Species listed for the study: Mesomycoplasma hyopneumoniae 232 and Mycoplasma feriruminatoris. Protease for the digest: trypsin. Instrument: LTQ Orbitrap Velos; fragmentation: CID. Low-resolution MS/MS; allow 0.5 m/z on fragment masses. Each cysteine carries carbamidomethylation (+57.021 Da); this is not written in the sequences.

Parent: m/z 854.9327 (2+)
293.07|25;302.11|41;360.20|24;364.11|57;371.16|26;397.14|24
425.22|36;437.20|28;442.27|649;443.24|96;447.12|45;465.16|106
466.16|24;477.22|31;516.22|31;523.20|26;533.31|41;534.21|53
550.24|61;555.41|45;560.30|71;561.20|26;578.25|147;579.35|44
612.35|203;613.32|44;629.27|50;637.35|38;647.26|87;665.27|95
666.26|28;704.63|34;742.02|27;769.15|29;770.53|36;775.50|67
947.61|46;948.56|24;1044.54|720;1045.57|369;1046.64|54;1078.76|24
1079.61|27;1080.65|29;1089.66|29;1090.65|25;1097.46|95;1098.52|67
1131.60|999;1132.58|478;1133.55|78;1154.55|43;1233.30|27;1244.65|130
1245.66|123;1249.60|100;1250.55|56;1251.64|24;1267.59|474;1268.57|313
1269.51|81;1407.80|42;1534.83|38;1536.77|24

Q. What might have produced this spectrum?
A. TAEYISPDGYGIPGIR 99%

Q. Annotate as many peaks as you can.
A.
442.27  y(4)
555.41  y(5)
612.35  y(6)
775.50  y(7)
947.61  y(9)
1044.54  y(10)
1131.60  y(11)
1244.65  y(12)
1407.80  y(13)
1536.77  y(14)
302.11  b(3)
465.16  b(4)
578.25  b(5)
665.27  b(6)
1097.46  b(10)
1154.55  b(11)
1267.59  b(12)
1534.83  b(15)
425.22  y(4)-NH3
447.12  b(4)-H2O
560.30  b(5)-H2O
647.26  b(6)-H2O
1249.60  b(12)-H2O
437.20  a(4)
550.24  a(5)
637.35  a(6)
443.24  y(4) M+1
466.16  b(4) M+1
579.35  b(5) M+1
613.32  y(6) M+1
666.26  b(6) M+1
948.56  y(9) M+1
1045.57  y(10) M+1
1098.52  b(10) M+1
1132.58  y(11) M+1
1245.66  y(12) M+1
1250.55  b(12)-H2O M+1
1268.57  b(12) M+1

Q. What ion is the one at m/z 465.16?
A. m/z 465.16, ion b(4), the first 4 residues (TAEY), charge 1+.

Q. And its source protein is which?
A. Membrane lipoprotein (mhp640, Q5ZZR7, Mesomycoplasma hyopneumoniae), residues 448 to 463.

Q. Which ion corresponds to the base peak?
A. m/z 1131.60 is identified as y(11), representing the last 11 residues (SPDGYGIPGIR), charge 1+.

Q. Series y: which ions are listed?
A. y4, y5, y6, y7, y9, y10, y11, y12, y13 and y14.